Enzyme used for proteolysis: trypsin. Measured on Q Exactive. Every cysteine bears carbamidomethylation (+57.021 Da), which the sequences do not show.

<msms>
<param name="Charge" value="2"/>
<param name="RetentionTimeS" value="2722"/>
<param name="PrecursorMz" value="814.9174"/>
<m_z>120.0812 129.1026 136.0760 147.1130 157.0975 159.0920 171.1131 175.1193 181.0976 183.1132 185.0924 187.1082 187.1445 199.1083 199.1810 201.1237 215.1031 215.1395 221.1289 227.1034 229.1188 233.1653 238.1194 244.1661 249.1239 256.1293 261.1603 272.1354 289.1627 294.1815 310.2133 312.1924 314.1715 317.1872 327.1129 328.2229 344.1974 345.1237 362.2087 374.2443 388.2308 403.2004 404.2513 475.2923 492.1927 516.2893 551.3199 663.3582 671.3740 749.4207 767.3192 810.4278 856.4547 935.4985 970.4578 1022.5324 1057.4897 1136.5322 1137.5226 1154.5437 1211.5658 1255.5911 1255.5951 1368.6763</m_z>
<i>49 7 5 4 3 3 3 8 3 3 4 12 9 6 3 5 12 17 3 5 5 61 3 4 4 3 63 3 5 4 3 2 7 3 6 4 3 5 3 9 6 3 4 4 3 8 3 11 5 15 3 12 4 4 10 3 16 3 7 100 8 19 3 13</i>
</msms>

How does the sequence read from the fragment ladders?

Precursor m/z 814.9174 at 2+ works out to 1627.820 Da neutral mass.

y ladder, starting at 19.018 for water plus a proton, read from the C-terminus:
y1 175.1193: +156.1015 = R
y2 289.1627: +114.0434 = N
y3 388.2308: +99.0681 = V
y4 516.2893: +128.0585 = Q
y5 663.3582: +147.0689 = F
y6 810.4278: +147.0696 = F
y7 970.4578: +160.0300 = C(+57.02)
y8 1057.4897: +87.0319 = S
y9 1154.5437: +97.0540 = P
y10 1255.5911: +101.0474 = T
y11 1368.6763: +113.0852 = L/I
Final y -> MH+: 260.15 = a mass that would fit F + L/I

Take a proton (1.007) as the start and read the b series from the N-terminus:
b2 261.1603: +260.1530 = a mass that would fit F + L/I
b3 374.2443: +113.0840 = L/I
b4 475.2923: +101.0480 = T

Putting the steps together: (260.1530 Da)LTPSCFFQVNR. This is not a full sequence. Read L as L or I.

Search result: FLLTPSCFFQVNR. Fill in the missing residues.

260.1530 Da is FL, whose residues add up to 260.152.
Whole peptide: calculated 1627.818 Da, measured 1627.820.

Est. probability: 0.99
Peak assignments: {"120.0812": "immonium F", "157.0975": "int PS-CO", "171.1131": "int TP-CO", "175.1193": "y1+", "181.0976": "int TP-H2O", "185.0924": "int PS", "187.1445": "int LT-CO", "199.1083": "int TP", "215.1395": "int LT", "233.1653": "a2+", "261.1603": "b2+", "272.1354": "y2-NH3+", "289.1627": "y2+", "294.1815": "int LTP-H2O", "310.2133": "int LLT-H2O", "312.1924": "int LTP", "327.1129": "int PSC-H2O", "328.2229": "int LLT", "345.1237": "int PSC", "374.2443": "b3+", "388.2308": "y3+", "475.2923": "b4+", "492.1927": "int PSCF", "516.2893": "y4+", "663.3582": "y5+", "767.3192": "int PSCFFQ", "810.4278": "y6+", "970.4578": "y7+", "1057.4897": "y8+", "1136.5322": "y9-H2O+", "1137.5226": "y9-NH3+", "1154.5437": "y9+", "1255.5911": "y10+", "1368.6763": "y11+"}
Apparently also in the isolation window: LDSGSFSWPTFGISK, charge 2, m/z 814.90; its peaks: y1+ 147.1130, b2+ 229.1188, y4+ 404.2513, y5+ 551.3199, y7+ 749.4207, y8+ 935.4985, y9+ 1022.5324